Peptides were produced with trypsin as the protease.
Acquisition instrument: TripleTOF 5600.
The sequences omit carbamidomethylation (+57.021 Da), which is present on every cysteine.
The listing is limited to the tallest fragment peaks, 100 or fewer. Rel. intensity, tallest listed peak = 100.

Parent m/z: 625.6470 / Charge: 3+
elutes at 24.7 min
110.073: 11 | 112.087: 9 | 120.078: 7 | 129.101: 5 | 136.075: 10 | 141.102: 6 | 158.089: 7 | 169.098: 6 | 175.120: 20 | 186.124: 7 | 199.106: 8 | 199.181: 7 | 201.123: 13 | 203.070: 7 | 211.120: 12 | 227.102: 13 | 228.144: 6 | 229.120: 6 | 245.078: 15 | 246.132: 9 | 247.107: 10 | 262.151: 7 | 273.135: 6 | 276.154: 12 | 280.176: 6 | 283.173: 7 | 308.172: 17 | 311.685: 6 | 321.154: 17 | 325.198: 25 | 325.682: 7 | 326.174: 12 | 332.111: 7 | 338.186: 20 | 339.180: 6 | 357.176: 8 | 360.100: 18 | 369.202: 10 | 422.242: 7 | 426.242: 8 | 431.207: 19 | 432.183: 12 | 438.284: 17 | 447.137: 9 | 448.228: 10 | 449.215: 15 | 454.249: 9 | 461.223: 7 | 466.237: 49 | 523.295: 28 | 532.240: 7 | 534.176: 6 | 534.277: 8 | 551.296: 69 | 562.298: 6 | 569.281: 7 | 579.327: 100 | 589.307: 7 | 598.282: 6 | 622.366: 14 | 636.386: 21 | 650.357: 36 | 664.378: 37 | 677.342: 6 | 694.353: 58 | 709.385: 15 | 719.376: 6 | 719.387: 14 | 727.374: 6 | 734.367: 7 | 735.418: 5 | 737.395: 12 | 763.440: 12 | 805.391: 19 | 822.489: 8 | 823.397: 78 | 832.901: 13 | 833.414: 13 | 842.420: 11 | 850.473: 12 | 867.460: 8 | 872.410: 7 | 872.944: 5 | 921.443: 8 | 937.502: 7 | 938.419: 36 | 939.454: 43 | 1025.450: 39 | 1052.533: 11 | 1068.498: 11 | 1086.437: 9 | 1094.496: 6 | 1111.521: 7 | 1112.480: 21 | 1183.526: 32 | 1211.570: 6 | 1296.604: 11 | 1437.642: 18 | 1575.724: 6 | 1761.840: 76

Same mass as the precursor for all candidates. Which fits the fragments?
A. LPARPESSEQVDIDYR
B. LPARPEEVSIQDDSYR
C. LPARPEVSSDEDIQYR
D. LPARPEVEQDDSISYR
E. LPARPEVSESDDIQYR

C, namely LPARPEVSSDEDIQYR.

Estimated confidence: confident
Annotation: {"175.120": "y1", "338.186": "y2", "466.237": "y3", "579.327": "y4", "694.353": "y5", "823.397": "y6", "938.419": "y7", "1025.450": "y8", "1112.480": "y9", "1211.570": "y10", "1437.642": "y12", "832.901": "y14 2+", "1761.840": "y15", "438.284": "b4", "664.378": "b6", "763.440": "b7", "850.473": "b8", "937.502": "b9", "1052.533": "b10", "1296.604": "b12", "321.154": "y2-NH3", "448.228": "y3-H2O", "449.215": "y3-NH3", "562.298": "y4-NH3", "805.391": "y6-H2O", "1094.496": "y9-H2O", "1575.724": "y13-H2O", "872.410": "y15-H2O 2+", "636.386": "a6", "141.102": "internal PA-CO", "169.098": "internal PA", "199.106": "internal PE-CO", "201.123": "internal EV-CO", "227.102": "internal PE", "228.144": "internal AR", "229.120": "internal EV", "245.078": "internal DE", "325.198": "internal PAR", "332.111": "internal SDE", "357.176": "internal DIQ", "360.100": "internal DED", "447.137": "internal SDED", "551.296": "internal PARPE", "650.357": "internal PARPEV", "112.087": "Imm-R-NH3", "136.075": "Imm-Y"}